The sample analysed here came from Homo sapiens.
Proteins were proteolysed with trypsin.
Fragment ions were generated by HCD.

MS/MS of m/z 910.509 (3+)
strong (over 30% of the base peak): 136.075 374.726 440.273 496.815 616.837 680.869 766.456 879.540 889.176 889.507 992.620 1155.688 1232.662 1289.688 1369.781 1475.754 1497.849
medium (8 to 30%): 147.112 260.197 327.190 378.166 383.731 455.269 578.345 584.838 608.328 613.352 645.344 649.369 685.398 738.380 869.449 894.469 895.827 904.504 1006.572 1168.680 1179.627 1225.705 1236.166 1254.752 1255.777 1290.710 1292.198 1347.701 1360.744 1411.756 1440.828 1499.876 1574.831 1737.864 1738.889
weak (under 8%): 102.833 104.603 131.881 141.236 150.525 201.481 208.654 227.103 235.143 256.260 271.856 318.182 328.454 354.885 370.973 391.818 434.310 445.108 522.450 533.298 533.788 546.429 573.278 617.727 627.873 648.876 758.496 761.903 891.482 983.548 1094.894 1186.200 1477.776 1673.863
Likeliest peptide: RIGQPTLLLYVDAGPETM[+15.9949]TQRLLK
Assignment confidence: very high
Elemental formula: C121H205N33O36S; Calculated mass: 2728.4946 Da; Share of listed intensity explained: 80%; Bond coverage: 14 of 23; Taxon: Homo sapiens; Observed mass: 2728.505 Da
Assignments: y1 (147.112), y2 (260.197), y6 (758.496), y8 (1006.572), y10 (1232.662), y10^2 (616.837), y11 (1289.688), y11^2 (645.344), y12 (1360.744), y12^2 (680.869), y13 (1475.754), y13^2 (738.380), y14 (1574.831), y15 (1737.864), y15^2 (869.449), b4 (455.269), b6^2 (327.190), b7 (766.456), b7^2 (383.731), b8 (879.540), b8^2 (440.273), b9 (992.620), b9^2 (496.815), b10 (1155.688), b10^2 (578.345), b11 (1254.752), b11^2 (627.873), b12 (1369.781), b12^2 (685.398), b13 (1440.828), b14 (1497.849), b23^2 (1292.198), y10-64^2 (584.838), y10-17^2 (608.328), y11-64^2 (613.352), y13-64 (1411.756), b6-18^2 (318.182), b7-18^2 (374.726), p-64^3 (889.176), p-18^3 (904.504), PE internal (227.103), YVD internal (378.166), Y immonium (136.075), p-64^3 isotope (889.507)